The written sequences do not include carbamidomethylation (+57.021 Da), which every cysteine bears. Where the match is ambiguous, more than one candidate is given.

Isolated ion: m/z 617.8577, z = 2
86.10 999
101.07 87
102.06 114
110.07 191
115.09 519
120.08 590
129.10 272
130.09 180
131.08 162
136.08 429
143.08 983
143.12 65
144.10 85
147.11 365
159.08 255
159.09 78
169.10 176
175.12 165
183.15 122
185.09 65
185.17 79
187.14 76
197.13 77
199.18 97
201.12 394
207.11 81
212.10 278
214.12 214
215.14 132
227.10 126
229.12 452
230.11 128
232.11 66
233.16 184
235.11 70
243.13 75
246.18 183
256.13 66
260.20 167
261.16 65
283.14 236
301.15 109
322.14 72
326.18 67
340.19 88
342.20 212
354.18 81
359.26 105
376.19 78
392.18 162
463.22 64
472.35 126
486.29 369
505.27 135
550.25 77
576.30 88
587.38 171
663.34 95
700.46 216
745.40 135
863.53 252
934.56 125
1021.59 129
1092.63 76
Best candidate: AAASAYIDLIVK
Conf.: 0.99
PTMs: none | Elemental formula: C57H95N13O17 | Share of listed intensity explained: 68% | Backbone bonds with an ion: 10 of 11 | Protein: Coatomer subunit beta (copb-1, Q9TYL9) | Protein's organism: Caenorhabditis elegans
Assignments: y1 (147.11), y2 (246.18), y3 (359.26), y4 (472.35), y5 (587.38), y6 (700.46), y7 (863.53), y8 (934.56), y9 (1021.59), y10 (1092.63), b2 (143.08), b3 (214.12), b4 (301.15), y1-H2O (129.10), y1-NH3 (130.09), b4-H2O (283.14), b5-H2O (354.18), a2 (115.09), internal AS-CO (131.08), internal AS (159.08), internal ID-CO (201.12), internal AY-CO (207.11), internal AAS-H2O (212.10), internal ID (229.12), internal AAS (230.11), internal AY (235.11), internal SAY (322.14), internal IDL (342.20), internal YID (392.18), internal AYID (463.22), internal YIDL (505.27), immonium L/I (86.10), immonium Y (136.08)

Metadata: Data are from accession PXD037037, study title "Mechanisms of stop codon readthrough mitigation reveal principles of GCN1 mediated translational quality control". The study's record names Caenorhabditis elegans and Homo sapiens. The protease here was trypsin. Precursors were fragmented using HCD; instrument: Q Exactive HF.